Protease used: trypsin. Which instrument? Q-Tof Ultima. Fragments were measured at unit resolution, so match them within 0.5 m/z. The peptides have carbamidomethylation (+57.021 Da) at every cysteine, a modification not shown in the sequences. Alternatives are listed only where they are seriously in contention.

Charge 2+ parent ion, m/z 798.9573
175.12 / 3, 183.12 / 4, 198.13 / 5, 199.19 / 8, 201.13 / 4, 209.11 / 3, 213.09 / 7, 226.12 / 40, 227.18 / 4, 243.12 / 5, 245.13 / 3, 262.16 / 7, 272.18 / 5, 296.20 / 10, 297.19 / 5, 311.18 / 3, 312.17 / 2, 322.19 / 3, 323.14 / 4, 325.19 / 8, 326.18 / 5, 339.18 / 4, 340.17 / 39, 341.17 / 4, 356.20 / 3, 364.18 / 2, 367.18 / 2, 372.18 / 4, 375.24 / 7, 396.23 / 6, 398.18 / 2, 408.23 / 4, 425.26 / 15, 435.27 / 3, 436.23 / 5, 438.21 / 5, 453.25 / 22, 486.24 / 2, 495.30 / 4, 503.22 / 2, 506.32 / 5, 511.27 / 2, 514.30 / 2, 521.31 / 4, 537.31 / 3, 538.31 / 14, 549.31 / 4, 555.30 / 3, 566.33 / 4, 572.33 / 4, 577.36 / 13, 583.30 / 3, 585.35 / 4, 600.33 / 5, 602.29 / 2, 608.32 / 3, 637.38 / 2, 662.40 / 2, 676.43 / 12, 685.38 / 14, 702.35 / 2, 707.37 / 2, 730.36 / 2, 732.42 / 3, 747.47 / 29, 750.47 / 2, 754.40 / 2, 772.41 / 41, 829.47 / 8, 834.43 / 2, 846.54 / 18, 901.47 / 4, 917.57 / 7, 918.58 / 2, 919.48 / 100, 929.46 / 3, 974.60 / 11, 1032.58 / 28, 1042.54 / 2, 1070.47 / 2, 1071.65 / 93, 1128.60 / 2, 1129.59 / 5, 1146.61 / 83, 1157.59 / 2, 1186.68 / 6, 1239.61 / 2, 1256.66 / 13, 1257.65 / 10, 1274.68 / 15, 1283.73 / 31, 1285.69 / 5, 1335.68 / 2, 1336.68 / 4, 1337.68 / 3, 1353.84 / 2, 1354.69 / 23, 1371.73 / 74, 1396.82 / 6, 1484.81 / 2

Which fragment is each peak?
175.12 -> y1+ | 183.12 -> b2-H2O+ | 201.13 -> b2+ | 296.20 -> b3-H2O+ | 322.19 -> y2+ | 435.27 -> y3+ | 506.32 -> y4+ | 577.36 -> y5+ | 662.40 -> b7-H2O+ | 676.43 -> y6+ | 730.36 -> y7-NH3+ | 747.47 -> y7+ | 829.47 -> y8-NH3+ | 846.54 -> y8+ | 917.57 -> y9+ | 918.58 -> y9+ 13C | 974.60 -> y10+ | 1071.65 -> y11+ | 1186.68 -> y12+ | 1283.73 -> y13+ | 1396.82 -> y14+

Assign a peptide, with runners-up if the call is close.
1) VTLPDPGAVAVAAIFR [0.99]

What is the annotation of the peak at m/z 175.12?
Ion: y1+. m/z: 175.12. Corresponds to the last residue (R), charge 1+.